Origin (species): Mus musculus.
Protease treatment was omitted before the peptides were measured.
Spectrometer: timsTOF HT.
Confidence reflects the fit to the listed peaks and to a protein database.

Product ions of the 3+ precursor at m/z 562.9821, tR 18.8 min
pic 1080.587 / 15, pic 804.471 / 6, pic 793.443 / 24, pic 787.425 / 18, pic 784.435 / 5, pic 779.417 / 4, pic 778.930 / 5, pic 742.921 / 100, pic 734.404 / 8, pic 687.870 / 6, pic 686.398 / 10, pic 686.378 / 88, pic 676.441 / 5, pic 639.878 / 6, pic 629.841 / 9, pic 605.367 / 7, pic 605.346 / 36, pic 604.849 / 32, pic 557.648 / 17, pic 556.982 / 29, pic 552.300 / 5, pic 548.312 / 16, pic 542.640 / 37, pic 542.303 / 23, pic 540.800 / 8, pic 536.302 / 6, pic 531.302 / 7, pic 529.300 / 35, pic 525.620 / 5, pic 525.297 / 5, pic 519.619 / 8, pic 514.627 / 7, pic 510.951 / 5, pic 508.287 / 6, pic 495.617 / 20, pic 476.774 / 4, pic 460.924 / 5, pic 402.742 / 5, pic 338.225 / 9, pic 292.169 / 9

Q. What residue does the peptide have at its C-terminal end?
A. Leucine or isoleucine [L/I].

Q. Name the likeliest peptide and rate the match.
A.
* TTIYKEFEKRKML (99%)

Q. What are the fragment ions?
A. 338.225 = y5^2; 402.742 = y6^2; 495.617 = y11^3; 529.300 = y12^3; 540.800 = y8^2; 556.982 = prec-H2O^3; 604.849 = y9^2; 605.346 = y9^2 isotope; 686.378 = y10^2; 734.404 = y11-NH3^2; 742.921 = y11^2; 784.435 = y12-H2O^2; 793.443 = y12^2; 804.471 = y6; 1080.587 = y8